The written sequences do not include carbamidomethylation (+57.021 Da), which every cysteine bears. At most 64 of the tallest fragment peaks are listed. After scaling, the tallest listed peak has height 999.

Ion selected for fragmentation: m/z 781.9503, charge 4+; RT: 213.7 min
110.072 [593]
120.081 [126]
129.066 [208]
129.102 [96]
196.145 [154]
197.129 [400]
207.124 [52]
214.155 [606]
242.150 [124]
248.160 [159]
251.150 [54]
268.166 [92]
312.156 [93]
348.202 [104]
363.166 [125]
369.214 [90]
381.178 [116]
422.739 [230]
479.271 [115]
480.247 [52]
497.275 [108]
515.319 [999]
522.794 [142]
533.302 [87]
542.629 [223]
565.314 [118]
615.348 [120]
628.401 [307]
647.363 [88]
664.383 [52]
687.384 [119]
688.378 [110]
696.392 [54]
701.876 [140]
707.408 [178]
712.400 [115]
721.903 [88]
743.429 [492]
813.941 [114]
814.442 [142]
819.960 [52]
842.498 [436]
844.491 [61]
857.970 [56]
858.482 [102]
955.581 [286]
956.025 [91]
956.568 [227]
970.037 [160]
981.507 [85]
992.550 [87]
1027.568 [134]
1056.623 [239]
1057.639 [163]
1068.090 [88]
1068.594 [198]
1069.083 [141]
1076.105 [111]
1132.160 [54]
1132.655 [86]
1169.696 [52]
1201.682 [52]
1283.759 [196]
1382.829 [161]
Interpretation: QISSVPIHLSIFSPHVVNLTLVDLPGLTK
Estimated confidence: 90%
Modifications: none
Molecular formula: C145H238N36O40
Error: +0.8 ppm
Matched intensity: 63%
Bonds covered: 11 of 28
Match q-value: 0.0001
Fragment ions:
110.07: immonium H
120.08: immonium F
129.10: y1-18
197.13: internal VP
214.16: a2
242.15: b2
248.16: y2
251.15: internal IH
268.17: internal LPG
312.16: b3-17
348.20: internal PIH
369.21: internal PGLT
422.74: b8-18^2
497.28: b5-18
515.32: y5
522.79: b10-18^2
628.40: y6
696.39: b13-18^2
707.41: b7-18
743.43: y7
813.94: b15-17^2
814.44: b15-17^2 13C
842.50: y8
955.58: y9
1056.62: y10
1132.16: y21^2
1132.66: y21^2 13C
1283.76: y12
1382.83: y13

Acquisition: Digestion enzyme: trypsin. The measurements were made on Q Exactive.